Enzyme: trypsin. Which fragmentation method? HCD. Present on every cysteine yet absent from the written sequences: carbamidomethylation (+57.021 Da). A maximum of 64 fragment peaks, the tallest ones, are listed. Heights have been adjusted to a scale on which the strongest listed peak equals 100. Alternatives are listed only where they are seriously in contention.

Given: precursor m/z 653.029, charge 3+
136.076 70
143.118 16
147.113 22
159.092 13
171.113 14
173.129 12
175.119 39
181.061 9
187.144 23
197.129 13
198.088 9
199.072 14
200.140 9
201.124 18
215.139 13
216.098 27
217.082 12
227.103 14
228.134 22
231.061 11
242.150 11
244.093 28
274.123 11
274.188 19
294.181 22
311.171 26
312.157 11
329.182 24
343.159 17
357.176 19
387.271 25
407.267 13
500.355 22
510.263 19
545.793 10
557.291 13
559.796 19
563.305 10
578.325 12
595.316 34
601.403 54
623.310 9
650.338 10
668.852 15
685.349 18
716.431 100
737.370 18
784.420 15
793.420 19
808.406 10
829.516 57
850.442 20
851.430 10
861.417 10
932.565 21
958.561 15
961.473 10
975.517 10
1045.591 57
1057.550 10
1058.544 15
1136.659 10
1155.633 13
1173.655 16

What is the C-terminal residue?
Arginine (R).

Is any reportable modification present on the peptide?
No, none to report.

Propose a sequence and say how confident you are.
ISQIDQVQSEIDTLIVR
Confidence: 99%

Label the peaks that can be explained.
a2	173.129
y1	175.119
TL-CO internal	187.144
TL-H2O internal	197.129
SQ-H2O internal	198.088
SE-H2O internal	199.072
QV-CO internal	200.140
b2	201.124
TL internal	215.139
SQ internal	216.098
SE internal	217.082
QV internal	228.134
QI internal	242.150
DQ internal	244.093
y2	274.188
b3-H2O	311.171
b3-NH3	312.157
b3	329.182
QID internal	357.176
y3	387.271
y4	500.355
b5	557.291
y10-H2O^2	578.325
y5	601.403
b6	685.349
y6	716.431
b7	784.420
y7	829.516
y8	958.561
y9	1045.591
y10-H2O	1155.633
y10	1173.655

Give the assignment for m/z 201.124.
m/z 201.124, ion b2, the first 2 residues (IS), charge 1+.

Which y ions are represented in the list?
y1, y2, y3, y4, y5, y6, y7, y8, y9 and y10.

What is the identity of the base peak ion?
The peak at m/z 716.431 is the ion y6, which here means the last 6 residues (DTLIVR), charge 1+.

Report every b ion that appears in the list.
b2, b3, b5, b6 and b7.